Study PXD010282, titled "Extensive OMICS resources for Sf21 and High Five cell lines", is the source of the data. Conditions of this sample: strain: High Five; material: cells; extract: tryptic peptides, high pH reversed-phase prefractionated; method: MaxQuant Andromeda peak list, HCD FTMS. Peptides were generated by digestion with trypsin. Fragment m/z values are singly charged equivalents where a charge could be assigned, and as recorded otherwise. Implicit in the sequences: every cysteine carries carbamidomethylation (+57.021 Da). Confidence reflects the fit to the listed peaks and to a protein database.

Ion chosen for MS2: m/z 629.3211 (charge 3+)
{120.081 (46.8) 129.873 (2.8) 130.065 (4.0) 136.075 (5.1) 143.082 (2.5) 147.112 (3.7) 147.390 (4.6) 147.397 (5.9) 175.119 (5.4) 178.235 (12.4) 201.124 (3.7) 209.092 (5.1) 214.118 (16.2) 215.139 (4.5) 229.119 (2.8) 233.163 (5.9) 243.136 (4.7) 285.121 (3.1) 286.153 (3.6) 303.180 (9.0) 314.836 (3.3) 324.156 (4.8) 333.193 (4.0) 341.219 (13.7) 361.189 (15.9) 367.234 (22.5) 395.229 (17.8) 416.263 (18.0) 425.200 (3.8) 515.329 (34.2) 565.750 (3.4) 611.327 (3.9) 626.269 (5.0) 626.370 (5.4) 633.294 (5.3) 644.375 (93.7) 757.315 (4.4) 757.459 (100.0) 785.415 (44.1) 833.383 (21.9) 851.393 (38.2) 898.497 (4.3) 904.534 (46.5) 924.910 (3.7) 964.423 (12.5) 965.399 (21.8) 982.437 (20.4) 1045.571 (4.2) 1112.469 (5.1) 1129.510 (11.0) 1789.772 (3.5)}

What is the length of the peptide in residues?
16 residues long.

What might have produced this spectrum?
QPPPETSNMFIEVLQR
Match confidence: confident

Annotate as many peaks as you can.
120.081 [Imm-F], 175.119 [y1], 201.124 [internal EV-CO], 209.092 [b2-NH3], 215.139 [internal IE-CO], 229.119 [internal EV], 243.136 [internal IE], 286.153 [y2-NH3], 303.180 [y2], 324.156 [internal PPE], 341.219 [internal VLQ], 416.263 [y3], 515.329 [y4], 626.370 [y5-H2O], 633.294 [b6-NH3], 644.375 [y5], 757.459 [y6], 833.383 [b8-H2O], 851.393 [b8], 904.534 [y7], 964.423 [b9-H2O], 965.399 [b9-NH3], 982.437 [b9], 1112.469 [b10-NH3], 1129.510 [b10]

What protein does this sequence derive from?
Exportin-7-B (LOC118278505, A0A9R0E7E1, Spodoptera frugiperda), residues 951 to 966 (not unique: other genes encoding it, 2).

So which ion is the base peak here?
Peak at m/z 757.459, assigned y6: the last 6 residues (IEVLQR), charge 1+.

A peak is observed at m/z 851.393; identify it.
m/z 851.393 is labelled b8, which refers to the first 8 residues (QPPPETSN), charge 1+.

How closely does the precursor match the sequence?
By calculation the m/z is 629.3207, which means an error of +0.6 ppm.